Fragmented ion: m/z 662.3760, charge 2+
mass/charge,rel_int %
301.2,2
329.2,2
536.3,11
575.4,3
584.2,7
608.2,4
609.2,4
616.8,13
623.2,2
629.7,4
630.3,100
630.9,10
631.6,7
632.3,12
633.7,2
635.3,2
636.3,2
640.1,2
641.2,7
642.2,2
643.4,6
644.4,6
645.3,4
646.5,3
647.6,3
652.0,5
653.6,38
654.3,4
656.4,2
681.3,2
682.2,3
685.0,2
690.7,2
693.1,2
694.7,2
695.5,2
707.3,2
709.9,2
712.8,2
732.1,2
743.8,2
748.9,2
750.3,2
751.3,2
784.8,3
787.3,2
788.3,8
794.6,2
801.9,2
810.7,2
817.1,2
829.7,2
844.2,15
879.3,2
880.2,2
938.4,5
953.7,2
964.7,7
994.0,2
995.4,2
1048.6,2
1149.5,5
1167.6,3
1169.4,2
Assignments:
y(4)	536.3
b(3)-18	641.2
p-18^2	653.6
b(4)	788.3
y(7)	938.4
b(7)	1149.5
Shortlist: {"(tmt)-RLC(cam)EIFTR": "90%"}
Calculated mass: 1322.7332 Da
Error: +3.2 ppm
Explained intensity: 20%
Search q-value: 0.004
Residues whose order the peaks leave open: L2-E4, I5-T7

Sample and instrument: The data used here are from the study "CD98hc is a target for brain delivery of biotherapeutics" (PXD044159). Organism of origin: Homo sapiens. Enzymatic digestion was performed using trypsin. Fragment spectra were generated by CID and measured on Orbitrap Fusion. The fragment scans are low resolution (about ±0.5 m/z).